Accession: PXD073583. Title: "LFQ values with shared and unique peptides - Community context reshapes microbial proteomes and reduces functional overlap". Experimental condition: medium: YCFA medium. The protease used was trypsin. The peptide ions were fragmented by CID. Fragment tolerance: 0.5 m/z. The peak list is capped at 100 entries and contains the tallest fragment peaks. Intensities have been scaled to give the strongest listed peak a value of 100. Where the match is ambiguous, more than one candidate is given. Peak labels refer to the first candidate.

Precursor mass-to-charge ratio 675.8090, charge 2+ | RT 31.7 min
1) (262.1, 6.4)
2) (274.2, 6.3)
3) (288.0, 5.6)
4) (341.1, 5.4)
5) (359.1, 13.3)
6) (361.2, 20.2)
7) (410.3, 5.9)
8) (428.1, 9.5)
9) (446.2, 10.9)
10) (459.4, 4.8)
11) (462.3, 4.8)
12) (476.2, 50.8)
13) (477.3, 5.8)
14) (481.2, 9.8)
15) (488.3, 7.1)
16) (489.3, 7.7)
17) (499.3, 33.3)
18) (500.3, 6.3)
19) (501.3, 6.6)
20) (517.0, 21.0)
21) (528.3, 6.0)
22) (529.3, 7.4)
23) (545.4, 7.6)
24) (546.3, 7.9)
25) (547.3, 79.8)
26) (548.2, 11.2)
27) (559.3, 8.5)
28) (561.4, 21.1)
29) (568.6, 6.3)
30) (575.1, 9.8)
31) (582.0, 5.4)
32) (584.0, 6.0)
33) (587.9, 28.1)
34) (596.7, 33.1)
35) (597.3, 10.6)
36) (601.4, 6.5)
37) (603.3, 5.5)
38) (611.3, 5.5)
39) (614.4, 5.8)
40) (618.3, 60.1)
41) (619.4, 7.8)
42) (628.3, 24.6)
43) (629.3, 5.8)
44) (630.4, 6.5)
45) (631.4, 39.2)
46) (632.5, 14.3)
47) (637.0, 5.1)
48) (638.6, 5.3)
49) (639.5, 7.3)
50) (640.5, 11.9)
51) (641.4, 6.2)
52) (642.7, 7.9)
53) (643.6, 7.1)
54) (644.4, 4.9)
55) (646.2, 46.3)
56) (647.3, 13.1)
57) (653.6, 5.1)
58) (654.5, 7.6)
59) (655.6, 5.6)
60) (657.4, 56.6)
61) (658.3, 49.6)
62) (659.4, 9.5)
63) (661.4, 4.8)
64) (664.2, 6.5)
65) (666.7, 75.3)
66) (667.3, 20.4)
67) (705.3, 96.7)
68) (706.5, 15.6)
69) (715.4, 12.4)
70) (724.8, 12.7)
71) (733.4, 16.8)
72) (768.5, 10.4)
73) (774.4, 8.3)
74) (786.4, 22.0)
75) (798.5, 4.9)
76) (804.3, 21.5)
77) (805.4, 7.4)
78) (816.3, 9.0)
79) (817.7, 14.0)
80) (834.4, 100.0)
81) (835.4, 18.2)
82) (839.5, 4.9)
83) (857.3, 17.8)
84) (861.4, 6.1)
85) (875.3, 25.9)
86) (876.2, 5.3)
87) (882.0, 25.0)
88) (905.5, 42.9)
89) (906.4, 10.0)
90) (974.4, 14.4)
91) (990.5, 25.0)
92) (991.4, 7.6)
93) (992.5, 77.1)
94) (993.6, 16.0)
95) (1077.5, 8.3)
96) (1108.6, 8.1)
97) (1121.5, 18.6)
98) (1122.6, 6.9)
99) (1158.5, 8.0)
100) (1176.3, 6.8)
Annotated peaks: 274.2 is y2 | 361.2 is y3 | 476.2 is y4 | 547.3 is y5 | 618.3 is y6 | 705.3 is y7 | 834.4 is y8 | 905.5 is y9 | 992.5 is y10 | 1121.5 is y11 | 561.4 is y11²⁺ | 596.7 is y12²⁺ | 359.1 is b4 | 446.2 is b5 | 646.2 is b7 | 733.4 is b8 | 804.3 is b9 | 875.3 is b10 | 990.5 is b11 | 1077.5 is b12 | 529.3 is y5-H2O | 601.4 is y6-NH3 | 816.3 is y8-H2O | 974.4 is y10-H2O | 341.1 is b4-H2O | 428.1 is b5-H2O | 499.3 is b6-H2O | 628.3 is b7-H2O | 786.4 is b9-H2O | 857.3 is b10-H2O | 1158.5 is b13-H2O | 489.3 is a6 | 666.7 is p-H2O²⁺ | 477.3 is y4 iso1 | 500.3 is b6-H2O iso1 | 548.2 is y5 iso1 | 619.4 is y6 iso1 | 629.3 is b7-H2O iso1 | 647.3 is b7 iso1 | 706.5 is y7 iso1 | 805.4 is b9 iso1 | 835.4 is y8 iso1 | 876.2 is b10 iso1 | 906.4 is y9 iso1 | 991.4 is b11 iso1 | 993.6 is y10 iso1 | 1122.6 is y11 iso1
Peptide call: SAAESAESAADSVR (confident, 99%)
Formula: C52H87N17O25 | Precursor mass error: -1.8 ppm | Cleavages seen: 11 of 13 | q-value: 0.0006 | Residues the ladder does not order: S1-A2, V13-R14